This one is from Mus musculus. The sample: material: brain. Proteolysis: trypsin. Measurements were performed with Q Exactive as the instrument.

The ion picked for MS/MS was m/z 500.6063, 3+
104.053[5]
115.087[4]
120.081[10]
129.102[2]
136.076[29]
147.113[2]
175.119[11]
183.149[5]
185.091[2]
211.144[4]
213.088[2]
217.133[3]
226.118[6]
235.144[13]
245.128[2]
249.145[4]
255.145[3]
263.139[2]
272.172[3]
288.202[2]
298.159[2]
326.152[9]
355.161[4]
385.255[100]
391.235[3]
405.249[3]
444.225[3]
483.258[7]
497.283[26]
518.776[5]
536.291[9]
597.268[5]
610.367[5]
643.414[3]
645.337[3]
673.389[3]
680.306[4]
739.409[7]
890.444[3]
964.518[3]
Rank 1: PLPPMPQELPQPR
Chance of being right: 0.99
PTMs: none | Precursor mass error: +0.3 ppm | Explained intensity: 35% | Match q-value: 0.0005 | From protein: Potassium voltage-gated channel subfamily A member 5 (Kcna5, Q61762) | Organism: Mus musculus | Order not fixed by the main ion series: P1-L2, P6-Q7, P10-Q11
Interpreted peaks: y1+ at 175.12, y2+ at 272.17, y4+ at 497.28, y4++ at 249.15, y5+ at 610.37, y6+ at 739.41, y8+ at 964.52, y11++ at 645.34, b2+ at 211.14, b4+ at 405.25, b5+ at 536.29, b8+ at 890.44, y2-NH3+ at 255.15, a2+ at 183.15, int. PPM at 326.15, int. PQE at 355.16, int. PPMPQE at 680.31, Imm-M at 104.05